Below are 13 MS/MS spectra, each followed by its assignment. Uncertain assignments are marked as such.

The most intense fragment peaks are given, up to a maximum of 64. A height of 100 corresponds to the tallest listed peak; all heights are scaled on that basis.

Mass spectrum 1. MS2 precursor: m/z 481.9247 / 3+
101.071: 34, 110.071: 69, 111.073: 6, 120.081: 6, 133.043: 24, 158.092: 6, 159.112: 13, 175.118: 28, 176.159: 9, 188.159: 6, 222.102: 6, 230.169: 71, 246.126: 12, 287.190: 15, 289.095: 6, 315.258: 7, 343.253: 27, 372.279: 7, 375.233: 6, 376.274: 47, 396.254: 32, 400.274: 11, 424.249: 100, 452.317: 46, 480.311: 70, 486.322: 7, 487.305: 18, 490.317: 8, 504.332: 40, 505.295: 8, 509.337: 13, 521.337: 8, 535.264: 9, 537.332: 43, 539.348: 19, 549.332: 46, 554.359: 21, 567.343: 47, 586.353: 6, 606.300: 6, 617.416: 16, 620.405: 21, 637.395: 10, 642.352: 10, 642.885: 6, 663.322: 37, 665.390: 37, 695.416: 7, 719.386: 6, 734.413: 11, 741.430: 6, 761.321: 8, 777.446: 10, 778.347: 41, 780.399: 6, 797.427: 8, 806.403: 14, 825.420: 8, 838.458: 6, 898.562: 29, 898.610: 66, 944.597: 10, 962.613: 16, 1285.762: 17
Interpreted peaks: 175.118 is y1 | 375.233 is y3 | 535.264 is y4 | 606.300 is y5 | 663.322 is y6 | 778.347 is y7 | 343.253 is b1 | 480.311 is b2 | 567.343 is b3 | 838.458 is b6 | 158.092 is y1-NH3 | 761.321 is y7-NH3 | 549.332 is b3-H2O | 315.258 is a1 | 452.317 is a2 | 539.348 is a3 | 289.095 is int GAC(cam) | 110.071 is imm. H | 133.043 is imm. C(cam) | 230.169 is whole tag | 111.073 is imm. H isotope
First choice: (tmt)-LHSVN(deam)GAC(cam)LSR
Match confidence: almost certain
Calculated monoisotopic mass: 1442.7503 Da
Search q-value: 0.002
Protein's organism: Nematostella vectensis

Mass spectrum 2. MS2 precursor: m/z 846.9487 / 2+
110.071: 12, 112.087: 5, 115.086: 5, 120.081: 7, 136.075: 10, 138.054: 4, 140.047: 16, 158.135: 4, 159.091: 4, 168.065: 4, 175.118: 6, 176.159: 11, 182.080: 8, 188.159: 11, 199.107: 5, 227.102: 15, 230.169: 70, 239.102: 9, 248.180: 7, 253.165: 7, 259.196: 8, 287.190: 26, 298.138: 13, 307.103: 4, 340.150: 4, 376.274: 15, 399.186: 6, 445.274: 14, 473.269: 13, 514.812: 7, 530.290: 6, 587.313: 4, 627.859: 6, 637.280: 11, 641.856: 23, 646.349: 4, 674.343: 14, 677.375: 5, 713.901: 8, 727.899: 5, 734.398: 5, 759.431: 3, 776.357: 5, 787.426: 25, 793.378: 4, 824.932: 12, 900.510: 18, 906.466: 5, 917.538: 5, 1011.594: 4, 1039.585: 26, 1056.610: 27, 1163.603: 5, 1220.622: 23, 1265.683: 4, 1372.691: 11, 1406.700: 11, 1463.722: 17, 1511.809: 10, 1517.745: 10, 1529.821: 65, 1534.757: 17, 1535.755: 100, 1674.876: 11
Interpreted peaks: 182.080 is y1 | 239.102 is y2 | 340.150 is y3 | 637.280 is y6 | 793.378 is y7 | 906.466 is y8 | 1163.603 is y11 | 1220.622 is y12 | 1406.700 is y13 | 287.190 is b1 | 473.269 is b2 | 530.290 is b3 | 587.313 is b4 | 674.343 is b5 | 787.426 is b6 | 900.510 is b7 | 1056.610 is b8 | 641.856 is b10++ | 677.375 is b11++ | 727.899 is b12++ | 1511.809 is b13 | 776.357 is y7-NH3 | 1039.585 is b8-NH3 | 1265.683 is b10-NH3 | 259.196 is a1 | 445.274 is a2 | 646.349 is a5 | 759.431 is a6 | 298.138 is int PEA | 399.186 is int PEAT | 112.087 is imm. R-NH3 | 136.075 is imm. Y | 159.091 is imm. W | 230.169 is whole tag
First choice: (tmt)-GWGGSLLRPEATGY
Match confidence: almost certain
Calculated monoisotopic mass: 1691.8834 Da
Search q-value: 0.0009
Protein's organism: Nematostella vectensis
Peptide ends: one end was not made by the enzyme

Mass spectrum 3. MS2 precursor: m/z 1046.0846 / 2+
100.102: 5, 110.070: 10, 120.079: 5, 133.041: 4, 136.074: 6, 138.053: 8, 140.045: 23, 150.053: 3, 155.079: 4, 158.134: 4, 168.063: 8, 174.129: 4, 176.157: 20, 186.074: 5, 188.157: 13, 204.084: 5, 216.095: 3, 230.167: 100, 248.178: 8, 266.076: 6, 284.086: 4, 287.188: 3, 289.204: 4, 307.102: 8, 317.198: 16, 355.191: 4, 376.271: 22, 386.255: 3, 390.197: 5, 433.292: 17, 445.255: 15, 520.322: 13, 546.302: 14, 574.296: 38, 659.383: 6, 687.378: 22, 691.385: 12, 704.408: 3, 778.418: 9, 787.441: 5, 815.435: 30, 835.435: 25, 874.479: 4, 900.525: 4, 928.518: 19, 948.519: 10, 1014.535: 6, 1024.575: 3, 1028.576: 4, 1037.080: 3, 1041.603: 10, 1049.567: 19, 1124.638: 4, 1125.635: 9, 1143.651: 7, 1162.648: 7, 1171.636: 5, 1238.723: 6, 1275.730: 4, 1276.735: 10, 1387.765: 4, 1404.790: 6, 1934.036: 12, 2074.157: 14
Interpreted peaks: 376.271 is y1 | 433.292 is y2 | 520.322 is y3 | 691.385 is y5 | 778.418 is y6 | 835.435 is y7 | 948.519 is y8 | 1049.567 is y9 | 1162.648 is y10 | 1275.730 is y11 | 317.198 is b1 | 445.255 is b2 | 574.296 is b3 | 687.378 is b4 | 815.435 is b5 | 928.518 is b6 | 1041.603 is b7 | 1024.575 is b7-NH3 | 1124.638 is b8-H2O | 289.204 is a1 | 546.302 is a3 | 659.383 is a4 | 787.441 is a5 | 900.525 is a6 | 230.167 is whole tag | 1125.635 is b8-H2O isotope | 1276.735 is y11 isotope
First choice: (tmt)-SQEIQLLTLGSGNSGK(tmt) picked at isotope +1
Match confidence: highly likely
Calculated monoisotopic mass: 2089.1785 Da
Protein's organism: Nematostella vectensis

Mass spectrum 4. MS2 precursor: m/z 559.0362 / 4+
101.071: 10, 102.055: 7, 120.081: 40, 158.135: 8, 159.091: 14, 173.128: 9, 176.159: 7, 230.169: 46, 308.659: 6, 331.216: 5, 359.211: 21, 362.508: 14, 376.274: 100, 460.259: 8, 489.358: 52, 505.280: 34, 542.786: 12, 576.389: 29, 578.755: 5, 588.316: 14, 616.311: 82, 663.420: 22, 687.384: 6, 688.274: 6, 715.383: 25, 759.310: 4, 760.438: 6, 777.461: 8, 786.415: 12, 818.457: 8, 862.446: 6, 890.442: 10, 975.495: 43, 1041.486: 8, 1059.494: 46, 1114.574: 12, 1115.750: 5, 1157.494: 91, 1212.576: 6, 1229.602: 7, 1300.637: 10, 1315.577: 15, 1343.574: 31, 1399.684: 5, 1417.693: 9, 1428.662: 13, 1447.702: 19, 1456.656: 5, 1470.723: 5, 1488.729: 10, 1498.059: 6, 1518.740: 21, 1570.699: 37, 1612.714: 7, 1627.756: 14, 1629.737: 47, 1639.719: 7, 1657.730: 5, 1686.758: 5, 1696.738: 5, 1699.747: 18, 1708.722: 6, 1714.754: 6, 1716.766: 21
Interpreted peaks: 376.274 is y1 | 489.358 is y2 | 576.389 is y3 | 663.420 is y4 | 777.461 is y5 | 1229.602 is y8 | 1300.637 is y9 | 1447.702 is y10 | 1518.740 is y11 | 359.211 is b1 | 616.311 is b3 | 715.383 is b4 | 786.415 is b5 | 1157.494 is b8 | 1343.574 is b9 | 1456.656 is b10 | 1570.699 is b11 | 1657.730 is b12 | 760.438 is y5-NH3 | 1212.576 is y8-NH3 | 1639.719 is b12-H2O | 331.216 is a1 | 460.259 is a2 | 588.316 is a3 | 687.384 is a4 | 1315.577 is a9 | 1428.662 is a10 | 1629.737 is a12 | 101.071 is imm. Q | 102.055 is imm. E | 120.081 is imm. F | 159.091 is imm. W | 230.169 is whole tag
First choice: (tmt)-EEQVAFADWINSSLK(tmt) and a calcium ion in place of two protons (+37.947 Da), position not fixed by the fragments
Match confidence: highly likely
Protein's organism: Nematostella vectensis

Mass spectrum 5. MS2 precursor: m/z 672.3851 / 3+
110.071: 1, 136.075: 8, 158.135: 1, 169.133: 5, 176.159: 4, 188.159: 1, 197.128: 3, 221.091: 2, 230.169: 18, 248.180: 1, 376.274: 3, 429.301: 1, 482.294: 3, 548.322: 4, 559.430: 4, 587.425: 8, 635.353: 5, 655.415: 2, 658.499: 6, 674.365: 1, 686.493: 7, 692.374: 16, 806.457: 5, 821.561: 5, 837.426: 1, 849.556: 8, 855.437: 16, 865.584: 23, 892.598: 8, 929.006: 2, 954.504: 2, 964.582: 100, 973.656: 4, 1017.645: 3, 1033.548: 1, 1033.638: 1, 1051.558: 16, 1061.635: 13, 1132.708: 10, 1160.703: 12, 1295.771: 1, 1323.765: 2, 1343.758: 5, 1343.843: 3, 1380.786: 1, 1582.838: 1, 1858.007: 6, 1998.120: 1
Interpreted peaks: 376.274 is y1 | 548.322 is y3 | 635.353 is y4 | 692.374 is y5 | 855.437 is y6 | 954.504 is y7 | 1051.558 is y8 | 587.425 is b1 | 686.493 is b2 | 849.556 is b3 | 964.582 is b4 | 1061.635 is b5 | 1160.703 is b6 | 1323.765 is b7 | 1380.786 is b8 | 1582.838 is b10 | 674.365 is y5-H2O | 837.426 is y6-H2O | 1033.548 is y8-H2O | 559.430 is a1 | 658.499 is a2 | 821.561 is a3 | 1033.638 is a5 | 1132.708 is a6 | 1295.771 is a7 | 169.133 is int PV-CO | 197.128 is int PV | 221.091 is int YG | 136.075 is imm. Y | 230.169 is whole tag
First choice: (tmt)-K(tmt)VYDPVYGSDGK(tmt)
Match confidence: almost certain
Calculated monoisotopic mass: 2014.1344 Da
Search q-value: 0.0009
Peptide ends: one end was not made by the enzyme

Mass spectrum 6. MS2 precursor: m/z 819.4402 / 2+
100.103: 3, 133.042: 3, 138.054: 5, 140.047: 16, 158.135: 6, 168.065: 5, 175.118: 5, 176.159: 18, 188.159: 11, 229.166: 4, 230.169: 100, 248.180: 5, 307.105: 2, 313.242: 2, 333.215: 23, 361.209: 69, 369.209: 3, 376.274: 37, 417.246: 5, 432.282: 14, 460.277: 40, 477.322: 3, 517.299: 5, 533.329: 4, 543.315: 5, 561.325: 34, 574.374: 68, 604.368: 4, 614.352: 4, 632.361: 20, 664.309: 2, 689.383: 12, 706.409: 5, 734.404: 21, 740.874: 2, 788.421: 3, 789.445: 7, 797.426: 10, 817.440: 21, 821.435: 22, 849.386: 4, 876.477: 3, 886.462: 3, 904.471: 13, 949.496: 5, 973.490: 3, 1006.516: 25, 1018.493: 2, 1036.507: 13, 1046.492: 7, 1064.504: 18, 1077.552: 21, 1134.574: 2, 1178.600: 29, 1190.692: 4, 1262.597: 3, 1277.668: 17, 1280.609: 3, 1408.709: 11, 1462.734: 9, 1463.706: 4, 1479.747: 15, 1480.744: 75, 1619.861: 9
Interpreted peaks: 376.274 is y1 | 477.322 is y2 | 574.374 is y3 | 734.404 is y4 | 821.435 is y5 | 949.496 is y6 | 1006.516 is y7 | 1077.552 is y8 | 1178.600 is y9 | 1277.668 is y10 | 361.209 is b1 | 460.277 is b2 | 561.325 is b3 | 632.361 is b4 | 689.383 is b5 | 817.440 is b6 | 904.471 is b7 | 1064.504 is b8 | 1262.597 is b10 | 543.315 is b3-H2O | 614.352 is b4-H2O | 886.462 is b7-H2O | 1046.492 is b8-H2O | 333.215 is a1 | 432.282 is a2 | 533.329 is a3 | 604.368 is a4 | 789.445 is a6 | 876.477 is a7 | 1036.507 is a8 | 133.042 is imm. C(cam) | 230.169 is whole tag
First choice: (tmt)-MVTAGQSC(cam)PTK(tmt)
Match confidence: almost certain
Calculated monoisotopic mass: 1636.8682 Da
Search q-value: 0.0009
Protein's organism: Nematostella vectensis
Peptide ends: one end was not made by the enzyme

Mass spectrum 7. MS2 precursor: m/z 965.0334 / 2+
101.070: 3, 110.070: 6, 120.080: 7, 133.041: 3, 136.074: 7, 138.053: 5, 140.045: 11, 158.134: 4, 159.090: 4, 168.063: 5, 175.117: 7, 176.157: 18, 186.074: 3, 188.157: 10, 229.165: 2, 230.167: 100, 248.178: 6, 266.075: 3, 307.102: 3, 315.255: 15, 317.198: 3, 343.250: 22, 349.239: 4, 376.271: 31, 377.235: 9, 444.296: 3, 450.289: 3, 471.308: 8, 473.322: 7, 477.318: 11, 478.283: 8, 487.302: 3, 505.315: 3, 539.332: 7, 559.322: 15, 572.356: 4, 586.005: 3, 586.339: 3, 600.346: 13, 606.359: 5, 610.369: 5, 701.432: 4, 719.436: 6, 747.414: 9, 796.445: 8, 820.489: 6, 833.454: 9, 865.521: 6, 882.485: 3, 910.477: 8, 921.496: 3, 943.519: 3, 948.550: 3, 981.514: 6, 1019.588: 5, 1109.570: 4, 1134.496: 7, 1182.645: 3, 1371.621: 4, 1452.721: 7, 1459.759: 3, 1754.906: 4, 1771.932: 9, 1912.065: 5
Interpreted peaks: 376.271 is y1 | 477.318 is y2 | 606.359 is y3 | 719.436 is y4 | 820.489 is y5 | 948.550 is y6 | 1019.588 is y7 | 1182.645 is y8 | 343.250 is b1 | 471.308 is b2 | 600.346 is b3 | 747.414 is b4 | 910.477 is b5 | 981.514 is b6 | 1109.570 is b7 | 701.432 is y4-H2O | 315.255 is a1 | 572.356 is a3 | 882.485 is a5 | 101.070 is imm. Q | 120.080 is imm. F | 136.074 is imm. Y | 230.167 is whole tag
First choice: (tmt)-LQQ(deam)FYAQTLETK(tmt)
Match confidence: almost certain
Calculated monoisotopic mass: 1928.0661 Da
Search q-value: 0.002
Protein's organism: Nematostella vectensis

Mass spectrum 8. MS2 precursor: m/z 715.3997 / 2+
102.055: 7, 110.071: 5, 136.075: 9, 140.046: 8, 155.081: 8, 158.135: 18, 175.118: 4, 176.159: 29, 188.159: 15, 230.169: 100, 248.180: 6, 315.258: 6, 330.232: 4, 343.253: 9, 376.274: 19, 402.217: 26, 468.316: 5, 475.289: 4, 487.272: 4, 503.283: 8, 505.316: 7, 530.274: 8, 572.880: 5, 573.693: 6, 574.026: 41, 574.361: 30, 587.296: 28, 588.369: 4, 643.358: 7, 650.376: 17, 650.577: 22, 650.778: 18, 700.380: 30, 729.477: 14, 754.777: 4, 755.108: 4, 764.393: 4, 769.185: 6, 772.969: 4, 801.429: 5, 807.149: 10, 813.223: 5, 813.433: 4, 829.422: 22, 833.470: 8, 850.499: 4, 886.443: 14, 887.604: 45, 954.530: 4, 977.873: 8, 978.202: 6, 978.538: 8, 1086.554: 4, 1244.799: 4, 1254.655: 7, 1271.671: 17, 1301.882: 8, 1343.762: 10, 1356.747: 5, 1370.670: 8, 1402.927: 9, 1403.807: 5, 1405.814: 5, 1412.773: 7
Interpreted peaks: 376.274 is y1 | 505.316 is y2 | 813.433 is y5 | 1086.554 is y7 | 343.253 is b1 | 503.283 is b2 | 315.258 is a1 | 475.289 is a2 | 588.369 is a3 | 102.055 is imm. E | 110.071 is imm. H | 230.169 is whole tag
First choice: (tmt)-LC(cam)IGNHEK(tmt) picked at isotope +1
Match confidence: more likely than not

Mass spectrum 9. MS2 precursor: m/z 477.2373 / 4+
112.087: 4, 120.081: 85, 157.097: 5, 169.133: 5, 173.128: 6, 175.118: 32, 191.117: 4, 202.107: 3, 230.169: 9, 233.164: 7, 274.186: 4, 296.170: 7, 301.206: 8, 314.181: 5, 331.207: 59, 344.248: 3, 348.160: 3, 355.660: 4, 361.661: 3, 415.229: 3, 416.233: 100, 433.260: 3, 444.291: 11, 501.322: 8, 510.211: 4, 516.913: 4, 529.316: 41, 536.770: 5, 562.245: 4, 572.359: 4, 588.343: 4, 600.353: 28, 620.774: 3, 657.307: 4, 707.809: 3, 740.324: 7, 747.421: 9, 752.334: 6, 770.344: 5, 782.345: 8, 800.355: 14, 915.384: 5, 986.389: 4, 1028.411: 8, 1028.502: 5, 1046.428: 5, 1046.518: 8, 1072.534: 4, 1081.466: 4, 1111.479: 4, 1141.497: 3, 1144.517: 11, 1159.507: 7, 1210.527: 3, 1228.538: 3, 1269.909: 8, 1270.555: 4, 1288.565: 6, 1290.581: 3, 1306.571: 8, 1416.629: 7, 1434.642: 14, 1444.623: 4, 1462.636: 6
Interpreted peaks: 175.118 is y1 | 274.186 is y2 | 331.207 is y3 | 444.291 is y4 | 588.343 is y6 | 915.384 is y9 | 1046.428 is y10 | 1159.507 is y11 | 1306.571 is y12 | 301.206 is b1 | 416.233 is b2 | 529.316 is b3 | 600.353 is b4 | 747.421 is b5 | 1144.517 is b8 | 1462.636 is b12 | 314.181 is y3-NH3 | 1028.411 is y10-H2O | 1141.497 is y11-H2O | 1288.565 is y12-H2O | 1444.623 is b12-H2O | 501.322 is a3 | 572.359 is a4 | 1434.642 is a12 | 157.097 is int GV | 112.087 is imm. R-NH3 | 120.081 is imm. F | 230.169 is whole tag
First choice: (tmt)-ADIAFLMDSSGSIGVR with a calcium ion in place of two protons (+37.947 Da); the site is not settled
Match confidence: highly likely

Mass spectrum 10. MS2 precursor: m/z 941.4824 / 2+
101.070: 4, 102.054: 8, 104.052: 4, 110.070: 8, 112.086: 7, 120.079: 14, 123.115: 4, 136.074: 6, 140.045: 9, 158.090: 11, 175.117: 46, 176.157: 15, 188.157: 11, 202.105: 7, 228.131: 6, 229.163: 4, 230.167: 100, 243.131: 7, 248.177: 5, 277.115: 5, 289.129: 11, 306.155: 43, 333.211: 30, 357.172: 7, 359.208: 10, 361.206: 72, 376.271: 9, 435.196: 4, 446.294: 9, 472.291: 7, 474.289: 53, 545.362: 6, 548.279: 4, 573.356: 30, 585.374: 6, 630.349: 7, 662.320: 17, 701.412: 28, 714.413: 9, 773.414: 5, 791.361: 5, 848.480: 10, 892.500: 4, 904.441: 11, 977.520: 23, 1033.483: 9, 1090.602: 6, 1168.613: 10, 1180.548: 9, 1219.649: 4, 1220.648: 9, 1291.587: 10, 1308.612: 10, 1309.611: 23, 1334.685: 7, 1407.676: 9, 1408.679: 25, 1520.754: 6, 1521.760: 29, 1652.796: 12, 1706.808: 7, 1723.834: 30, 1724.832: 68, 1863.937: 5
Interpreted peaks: 175.117 is y1 | 306.155 is y2 | 435.196 is y3 | 548.279 is y4 | 662.320 is y5 | 791.361 is y6 | 904.441 is y7 | 1033.483 is y8 | 1180.548 is y9 | 1308.612 is y10 | 1407.676 is y11 | 1520.754 is y12 | 361.206 is b1 | 474.289 is b2 | 573.356 is b3 | 701.412 is b4 | 848.480 is b5 | 977.520 is b6 | 1090.602 is b7 | 1219.649 is b8 | 158.090 is y1-NH3 | 289.129 is y2-NH3 | 1291.587 is y10-NH3 | 333.211 is a1 | 446.294 is a2 | 545.362 is a3 | 228.131 is int VQ | 243.131 is int EL | 277.115 is int FE | 357.172 is int LEN | 101.070 is imm. Q | 102.054 is imm. E | 104.052 is imm. M | 112.086 is imm. R-NH3 | 120.079 is imm. F | 230.167 is whole tag | 1220.648 is b8 isotope | 1309.611 is y10 isotope | 1408.679 is y11 isotope | 1521.760 is y12 isotope
First choice: (tmt)-MLVQFELENLEMR picked at isotope +1
Match confidence: highly likely
Calculated monoisotopic mass: 1879.9739 Da
Protein's organism: Nematostella vectensis

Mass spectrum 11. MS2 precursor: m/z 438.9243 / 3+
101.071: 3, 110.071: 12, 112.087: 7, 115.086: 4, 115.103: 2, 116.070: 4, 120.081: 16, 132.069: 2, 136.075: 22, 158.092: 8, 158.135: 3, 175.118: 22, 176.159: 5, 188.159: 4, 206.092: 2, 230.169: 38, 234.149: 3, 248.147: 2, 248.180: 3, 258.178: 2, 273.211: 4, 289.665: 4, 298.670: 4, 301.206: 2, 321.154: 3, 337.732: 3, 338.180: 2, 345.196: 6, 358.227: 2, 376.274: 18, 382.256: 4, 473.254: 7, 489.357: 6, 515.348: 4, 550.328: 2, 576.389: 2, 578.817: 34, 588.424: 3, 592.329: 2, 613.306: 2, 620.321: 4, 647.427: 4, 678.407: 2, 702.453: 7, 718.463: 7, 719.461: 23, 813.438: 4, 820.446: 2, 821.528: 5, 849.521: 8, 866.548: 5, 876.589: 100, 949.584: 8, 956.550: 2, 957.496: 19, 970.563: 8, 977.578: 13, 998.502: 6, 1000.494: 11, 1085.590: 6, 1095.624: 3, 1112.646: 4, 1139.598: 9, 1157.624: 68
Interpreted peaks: 175.118 is y1 | 338.180 is y2 | 613.306 is y5 | 301.206 is b1 | 158.092 is y1-NH3 | 321.154 is y2-NH3 | 273.211 is a1 | 112.087 is imm. R-NH3 | 120.081 is imm. F | 136.075 is imm. Y | 230.169 is whole tag
First choice: (tmt)-ASLSIFGAYR picked at isotope +1
Match confidence: about even

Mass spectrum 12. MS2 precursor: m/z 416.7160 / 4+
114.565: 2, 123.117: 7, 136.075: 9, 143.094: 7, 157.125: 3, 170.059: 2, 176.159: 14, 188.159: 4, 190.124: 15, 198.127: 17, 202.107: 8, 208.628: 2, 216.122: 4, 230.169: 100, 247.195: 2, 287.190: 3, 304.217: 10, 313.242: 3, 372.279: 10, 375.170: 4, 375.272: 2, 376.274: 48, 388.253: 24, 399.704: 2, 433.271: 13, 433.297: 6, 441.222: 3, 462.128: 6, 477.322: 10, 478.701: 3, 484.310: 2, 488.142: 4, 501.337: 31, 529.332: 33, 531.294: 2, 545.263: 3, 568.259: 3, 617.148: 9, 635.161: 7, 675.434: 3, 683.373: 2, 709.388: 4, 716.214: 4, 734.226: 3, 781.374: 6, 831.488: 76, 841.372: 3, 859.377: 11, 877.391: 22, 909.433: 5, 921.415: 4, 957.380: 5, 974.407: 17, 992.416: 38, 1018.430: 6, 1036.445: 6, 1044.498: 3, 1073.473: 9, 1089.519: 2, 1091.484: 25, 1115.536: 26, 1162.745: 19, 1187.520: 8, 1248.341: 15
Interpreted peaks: 376.274 is y1 | 477.322 is y2 | 921.415 is y5 | 1036.445 is y6 | 568.259 is y7++ | 529.332 is b2 | 1187.520 is b7 | 1018.430 is y6-H2O | 388.253 is a1 | 501.337 is a2 | 136.075 is imm. Y | 230.169 is whole tag
First choice: (tmt)-WIVDQYDTK(tmt) with a calcium ion in place of two protons (+37.947 Da); the site is not settled
Match confidence: highly likely
Protein's organism: Nematostella vectensis

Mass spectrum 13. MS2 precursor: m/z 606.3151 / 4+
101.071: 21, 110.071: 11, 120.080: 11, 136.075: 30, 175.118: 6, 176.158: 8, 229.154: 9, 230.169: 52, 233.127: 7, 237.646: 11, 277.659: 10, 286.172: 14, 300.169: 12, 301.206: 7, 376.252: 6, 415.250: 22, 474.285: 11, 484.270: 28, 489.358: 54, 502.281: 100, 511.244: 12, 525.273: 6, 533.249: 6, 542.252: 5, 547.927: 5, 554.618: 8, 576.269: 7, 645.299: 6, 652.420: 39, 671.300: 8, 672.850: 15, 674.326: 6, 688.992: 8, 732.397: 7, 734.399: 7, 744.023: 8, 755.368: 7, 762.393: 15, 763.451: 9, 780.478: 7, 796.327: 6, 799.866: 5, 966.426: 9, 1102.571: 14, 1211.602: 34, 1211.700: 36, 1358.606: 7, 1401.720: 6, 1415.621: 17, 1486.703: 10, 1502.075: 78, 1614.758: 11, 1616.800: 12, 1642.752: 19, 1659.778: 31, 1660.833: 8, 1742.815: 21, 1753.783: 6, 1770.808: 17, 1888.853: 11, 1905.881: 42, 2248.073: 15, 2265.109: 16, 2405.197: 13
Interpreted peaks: 489.358 is y2 | 652.420 is y3 | 780.478 is y4 | 672.850 is y9++ | 1660.833 is y12 | 301.206 is b1 | 415.250 is b2 | 502.281 is b3 | 762.393 is b5 | 1358.606 is b10 | 1415.621 is b11 | 1642.752 is b13 | 1770.808 is b14 | 763.451 is y4-NH3 | 484.270 is b3-H2O | 1753.783 is b14-NH3 | 474.285 is a3 | 734.399 is a5 | 1614.758 is a13 | 1742.815 is a14 | 101.071 is imm. Q | 136.075 is imm. Y | 230.169 is whole tag
First choice: (tmt)-ANSPYSQTLEGVQQYLK(tmt) with a potassium ion in place of a proton (+37.956 Da) (unlocalised)
Match confidence: highly likely
Protein's organism: Nematostella vectensis

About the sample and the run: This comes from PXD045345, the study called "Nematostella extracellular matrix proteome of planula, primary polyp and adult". Species of origin: Nematostella vectensis. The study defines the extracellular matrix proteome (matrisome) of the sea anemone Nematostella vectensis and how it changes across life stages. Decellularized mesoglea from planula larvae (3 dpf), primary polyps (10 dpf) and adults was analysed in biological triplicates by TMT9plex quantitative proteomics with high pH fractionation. Digestion was done with trypsin. Data were collected on Q Exactive.